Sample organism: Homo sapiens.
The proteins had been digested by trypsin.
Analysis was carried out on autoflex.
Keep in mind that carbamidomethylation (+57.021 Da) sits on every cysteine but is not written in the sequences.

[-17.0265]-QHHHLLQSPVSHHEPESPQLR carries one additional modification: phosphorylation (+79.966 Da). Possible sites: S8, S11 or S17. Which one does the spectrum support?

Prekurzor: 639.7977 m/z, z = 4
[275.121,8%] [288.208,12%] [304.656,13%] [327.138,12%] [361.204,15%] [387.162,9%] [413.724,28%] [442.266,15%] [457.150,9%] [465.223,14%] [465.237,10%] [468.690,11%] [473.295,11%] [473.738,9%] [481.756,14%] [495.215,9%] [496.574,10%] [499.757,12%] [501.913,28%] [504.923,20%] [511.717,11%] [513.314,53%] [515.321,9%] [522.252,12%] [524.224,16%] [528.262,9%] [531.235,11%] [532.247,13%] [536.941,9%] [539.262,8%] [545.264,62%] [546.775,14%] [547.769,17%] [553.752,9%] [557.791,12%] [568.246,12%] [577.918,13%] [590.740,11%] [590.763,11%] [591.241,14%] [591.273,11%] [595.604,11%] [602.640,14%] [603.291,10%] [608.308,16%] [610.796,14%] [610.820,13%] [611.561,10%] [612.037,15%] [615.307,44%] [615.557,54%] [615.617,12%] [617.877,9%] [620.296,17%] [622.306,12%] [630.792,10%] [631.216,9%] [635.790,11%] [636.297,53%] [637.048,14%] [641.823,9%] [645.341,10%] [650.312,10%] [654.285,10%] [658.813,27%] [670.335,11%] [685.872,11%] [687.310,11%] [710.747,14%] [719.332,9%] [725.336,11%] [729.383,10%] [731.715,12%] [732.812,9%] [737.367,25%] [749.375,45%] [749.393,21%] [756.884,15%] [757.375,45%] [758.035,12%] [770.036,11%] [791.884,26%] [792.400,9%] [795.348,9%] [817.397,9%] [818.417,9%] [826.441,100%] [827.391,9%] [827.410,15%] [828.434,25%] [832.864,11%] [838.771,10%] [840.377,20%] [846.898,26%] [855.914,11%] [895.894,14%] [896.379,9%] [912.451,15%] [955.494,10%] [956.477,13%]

A modification at S8 accounts for y13+++ at 504.923, y11++ at 658.813 and y13++ at 756.884, whereas one at S11 does not. S8 accounts for y7++ at 413.724, y11++ at 658.813 and y7 at 826.441, which S17 cannot do. The answer is S8, corresponding to [-17.0265]-QHHHLLQS[+79.9663]PVSHHEPESPQLR.

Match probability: 99%
Annotation: 288.208 -> y2 | 413.724 -> y7++ | 473.738 -> b8-H3PO4++ | 504.923 -> y13+++ | 513.314 -> y4 | 522.252 -> b9-H3PO4++ | 546.775 -> y9++ | 608.308 -> a5 | 615.307 -> y10++ | 636.297 -> b5 | 650.312 -> y11-NH3++ | 658.813 -> y11++ | 729.383 -> y6 | 749.393 -> b6 | 756.884 -> y13++ | 770.036 -> y19+++ | 826.441 -> y7 | 840.377 -> y14++ | 895.894 -> y15-NH3++ | 955.494 -> y8